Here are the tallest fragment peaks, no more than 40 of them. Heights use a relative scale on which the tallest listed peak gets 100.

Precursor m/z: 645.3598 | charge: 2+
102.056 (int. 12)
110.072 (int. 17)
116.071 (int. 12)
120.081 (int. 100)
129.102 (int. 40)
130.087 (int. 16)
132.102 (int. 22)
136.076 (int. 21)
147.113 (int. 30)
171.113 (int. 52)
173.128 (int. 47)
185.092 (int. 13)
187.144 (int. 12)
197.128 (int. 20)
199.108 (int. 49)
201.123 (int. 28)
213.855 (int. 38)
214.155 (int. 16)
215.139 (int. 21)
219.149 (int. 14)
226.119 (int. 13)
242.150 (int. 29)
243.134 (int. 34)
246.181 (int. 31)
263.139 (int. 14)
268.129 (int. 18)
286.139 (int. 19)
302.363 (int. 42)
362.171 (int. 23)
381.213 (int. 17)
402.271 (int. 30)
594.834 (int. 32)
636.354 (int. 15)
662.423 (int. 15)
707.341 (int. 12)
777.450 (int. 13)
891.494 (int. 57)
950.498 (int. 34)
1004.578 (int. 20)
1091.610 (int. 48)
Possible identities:
* TPSINDFIGVVK	99%
Modifications: none; Intensity explained: 63%; Organism: Legionella pneumophila; Observed mass: 1288.705 Da; Residues the ladder does not order: F7-I8, G9-V10
Fragment annotation: 120.081 (imm F) | 129.102 (y1-H2O) | 130.087 (y1-NH3) | 147.113 (y1) | 171.113 (a2) | 173.128 (int SI-CO) | 185.092 (int PS) | 199.108 (b2) | 201.123 (int SI) | 246.181 (y2) | 268.129 (b3-H2O) | 286.139 (b3) | 381.213 (b4-H2O) | 402.271 (y4) | 594.834 (y11++) | 636.354 (precursor-H2O++) | 662.423 (y6) | 777.450 (y7) | 891.494 (y8) | 1004.578 (y9) | 1091.610 (y10)

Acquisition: The biological source of the sample is Legionella pneumophila. enzyme=trypsin. Fragmentation by HCD; spectra measured on Q Exactive.